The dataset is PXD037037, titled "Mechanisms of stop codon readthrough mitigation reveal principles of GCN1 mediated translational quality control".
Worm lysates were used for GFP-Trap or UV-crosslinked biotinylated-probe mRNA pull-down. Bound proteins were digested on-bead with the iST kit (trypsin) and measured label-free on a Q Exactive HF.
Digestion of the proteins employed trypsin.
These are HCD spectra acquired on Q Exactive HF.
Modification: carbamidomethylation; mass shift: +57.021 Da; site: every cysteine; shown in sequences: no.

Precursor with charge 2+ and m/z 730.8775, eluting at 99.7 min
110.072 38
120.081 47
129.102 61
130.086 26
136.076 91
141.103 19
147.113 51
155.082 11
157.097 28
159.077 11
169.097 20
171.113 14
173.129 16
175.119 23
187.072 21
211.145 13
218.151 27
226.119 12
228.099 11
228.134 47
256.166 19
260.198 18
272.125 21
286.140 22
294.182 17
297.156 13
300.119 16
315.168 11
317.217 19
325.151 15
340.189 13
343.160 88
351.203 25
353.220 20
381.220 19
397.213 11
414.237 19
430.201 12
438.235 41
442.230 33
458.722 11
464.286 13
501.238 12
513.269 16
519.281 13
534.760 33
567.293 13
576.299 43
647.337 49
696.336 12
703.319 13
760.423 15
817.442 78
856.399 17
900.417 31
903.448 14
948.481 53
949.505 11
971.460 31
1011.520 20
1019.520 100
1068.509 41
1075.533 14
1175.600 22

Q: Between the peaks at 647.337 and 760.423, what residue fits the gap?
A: The step is 113.086; leucine or isoleucine (L/I) has residue mass 113.084 and matches it.

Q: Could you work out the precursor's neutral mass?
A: 1459.740 Da, the result of (m/z minus 1.00728) times 2.

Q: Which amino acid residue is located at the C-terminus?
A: K = lysine.

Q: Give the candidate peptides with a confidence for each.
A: ADVGVAMGLAGSDVAK (0.99)

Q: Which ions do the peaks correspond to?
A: {"129.102": "y1-H2O", "130.086": "y1-NH3", "147.113": "y1", "157.097": "int(VG)", "159.077": "a2", "171.113": "int(VA)", "187.072": "b2", "218.151": "y2", "228.134": "int(GVA)", "256.166": "int(VGV)", "272.125": "int(DVG)", "286.140": "b3", "315.168": "a4", "317.217": "y3", "325.151": "b4-H2O", "343.160": "b4", "414.237": "y4-H2O", "442.230": "b5", "513.269": "b6", "519.281": "y5", "576.299": "y6", "647.337": "y7", "760.423": "y8", "817.442": "y9", "948.481": "y10", "1019.520": "y11", "1175.600": "y13"}

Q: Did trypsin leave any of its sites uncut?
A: There are none.